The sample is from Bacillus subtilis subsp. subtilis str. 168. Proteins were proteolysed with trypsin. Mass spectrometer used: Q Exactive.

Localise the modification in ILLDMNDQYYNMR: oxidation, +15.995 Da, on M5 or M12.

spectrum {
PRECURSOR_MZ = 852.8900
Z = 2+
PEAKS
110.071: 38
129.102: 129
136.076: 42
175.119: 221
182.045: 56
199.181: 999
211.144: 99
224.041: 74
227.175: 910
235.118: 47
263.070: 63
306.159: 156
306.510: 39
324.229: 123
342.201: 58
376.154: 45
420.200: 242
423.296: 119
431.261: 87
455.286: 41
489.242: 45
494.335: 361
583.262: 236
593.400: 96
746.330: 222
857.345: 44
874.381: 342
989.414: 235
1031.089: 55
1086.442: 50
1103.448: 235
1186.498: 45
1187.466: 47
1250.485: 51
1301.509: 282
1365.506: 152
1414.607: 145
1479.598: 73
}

It sits on M5: ILLDM(+15.99)NDQYYNMR. Compatible with y3 at 420.200, y4 at 583.262 and y6 at 874.381: M5. Not compatible: M12.

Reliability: 99%
What each peak is: 175.119 y1 | 306.159 y2 | 420.200 y3 | 583.262 y4 | 746.330 y5 | 874.381 y6 | 989.414 y7 | 1103.448 y8 | 1250.485 y9 | 1365.506 y10 | 227.175 b2 | 455.286 b4 | 857.345 y6-17 | 1086.442 y8-17 | 1301.509 y10-64 | 1414.607 y11-64 | 199.181 a2 | 263.070 int(DM(+15.99)) | 342.201 int(LLD) | 376.154 int(LDM(+15.99)) | 136.076 immonium Y